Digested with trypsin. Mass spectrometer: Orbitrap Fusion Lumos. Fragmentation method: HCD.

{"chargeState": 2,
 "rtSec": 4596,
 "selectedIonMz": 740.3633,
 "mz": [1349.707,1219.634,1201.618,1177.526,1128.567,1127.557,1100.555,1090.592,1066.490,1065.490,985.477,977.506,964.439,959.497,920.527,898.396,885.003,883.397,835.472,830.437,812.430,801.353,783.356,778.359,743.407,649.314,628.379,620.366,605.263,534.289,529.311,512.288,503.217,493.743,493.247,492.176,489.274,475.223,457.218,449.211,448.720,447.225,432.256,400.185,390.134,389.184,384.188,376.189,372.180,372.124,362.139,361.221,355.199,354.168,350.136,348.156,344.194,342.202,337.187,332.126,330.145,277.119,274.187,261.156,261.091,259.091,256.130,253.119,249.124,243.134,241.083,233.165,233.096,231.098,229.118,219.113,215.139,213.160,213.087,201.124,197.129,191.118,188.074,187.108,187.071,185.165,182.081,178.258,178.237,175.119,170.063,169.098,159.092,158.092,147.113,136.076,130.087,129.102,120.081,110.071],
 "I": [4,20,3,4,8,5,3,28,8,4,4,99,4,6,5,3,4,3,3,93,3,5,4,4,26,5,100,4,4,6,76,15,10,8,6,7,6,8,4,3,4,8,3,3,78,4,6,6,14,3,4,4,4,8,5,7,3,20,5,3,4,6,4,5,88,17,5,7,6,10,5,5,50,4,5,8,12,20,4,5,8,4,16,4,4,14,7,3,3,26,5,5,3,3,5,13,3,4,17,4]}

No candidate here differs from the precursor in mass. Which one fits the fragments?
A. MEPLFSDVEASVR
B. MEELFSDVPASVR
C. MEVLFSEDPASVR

Choice B (MEELFSDVPASVR). Per candidate, the matched b and y ions number 6 for A, 14 for B and 7 for C.

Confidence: 0.99
Annotation:
immonium F: 120.081
y1-NH3: 158.092
internal PA: 169.098
y1: 175.119
internal SV: 187.108
internal VP: 197.129
internal EL-CO: 215.139
internal EE-CO: 231.098
a2: 233.096
internal EE-H2O: 241.083
internal EL: 243.134
internal PAS: 256.130
internal EE: 259.091
b2: 261.091
y2: 274.187
internal FSD-H2O: 332.126
y3-NH3: 344.194
internal FSD: 350.136
internal EEL-H2O: 354.168
internal VPAS: 355.199
y3: 361.221
a3: 362.139
b3-H2O: 372.124
internal EEL: 372.180
b3: 390.134
y4: 432.256
a4: 475.223
b4: 503.217
y5-NH3: 512.288
y5: 529.311
y6: 628.379
y7: 743.407
y8-H2O: 812.430
y8: 830.437
y9-H2O: 959.497
y9: 977.506
y10: 1090.592
y11-H2O: 1201.618
y11: 1219.634